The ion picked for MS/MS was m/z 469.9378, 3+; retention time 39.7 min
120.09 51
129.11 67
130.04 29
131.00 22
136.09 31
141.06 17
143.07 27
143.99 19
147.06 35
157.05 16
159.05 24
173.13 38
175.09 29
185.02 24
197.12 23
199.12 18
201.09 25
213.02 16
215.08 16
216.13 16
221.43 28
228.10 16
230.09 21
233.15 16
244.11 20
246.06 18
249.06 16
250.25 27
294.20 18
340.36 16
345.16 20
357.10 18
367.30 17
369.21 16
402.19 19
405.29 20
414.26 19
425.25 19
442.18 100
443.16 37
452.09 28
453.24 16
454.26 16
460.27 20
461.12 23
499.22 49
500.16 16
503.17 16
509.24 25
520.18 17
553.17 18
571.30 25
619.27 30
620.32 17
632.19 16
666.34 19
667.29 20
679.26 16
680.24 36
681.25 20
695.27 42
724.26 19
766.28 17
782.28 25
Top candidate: [+57.0215]-VKVEGPGIEPGIR (low, 55%); alternatively VKVE[+57.0215]GPGIEPGIR (very low, 25%)
Interpreted peaks (first sequence):
120.09 51 ?
129.11 67 a1
130.04 29 ?
131.00 22 ?
136.09 31 ?
141.06 17 ?
143.07 27 ?
143.99 19 ?
147.06 35 ?
157.05 16 b1 or y1-H2O
159.05 24 ?
173.13 38 y3++
175.09 29 y1
185.02 24 ?
197.12 23 ?
199.12 18 ?
201.09 25 ?
213.02 16 ?
215.08 16 ?
216.13 16 ?
221.43 28 ?
228.10 16 ?
230.09 21 ?
233.15 16 ?
244.11 20 ?
246.06 18 ?
249.06 16 ?
250.25 27 ?
294.20 18 ?
340.36 16 ?
345.16 20 y3
357.10 18 ?
367.30 17 ?
369.21 16 ?
402.19 19 ?
405.29 20 ?
414.26 19 ?
425.25 19 y4-NH3
442.18 100 y4
443.16 37 y4 13C
452.09 28 ?
453.24 16 ?
454.26 16 ?
460.27 20 ?
461.12 23 ?
499.22 49 ?
500.16 16 ?
503.17 16 ?
509.24 25 ?
520.18 17 ?
553.17 18 ?
571.30 25 y5
619.27 30 ?
620.32 17 ?
632.19 16 ?
666.34 19 ?
667.29 20 b6
679.26 16 ?
680.24 36 ?
681.25 20 ?
695.27 42 ?
724.26 19 b7
766.28 17 ?
782.28 25 ?

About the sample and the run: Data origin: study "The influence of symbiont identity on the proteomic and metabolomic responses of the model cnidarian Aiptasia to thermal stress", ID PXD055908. Species: Exaiptasia diaphana. Sample conditions: material: host tissue fraction (symbionts removed). Cleaved with trypsin. The measurements used Orbitrap Fusion Lumos as the mass spectrometer and HCD for fragmentation. Fragments were measured at unit resolution, so match them within 0.5 m/z.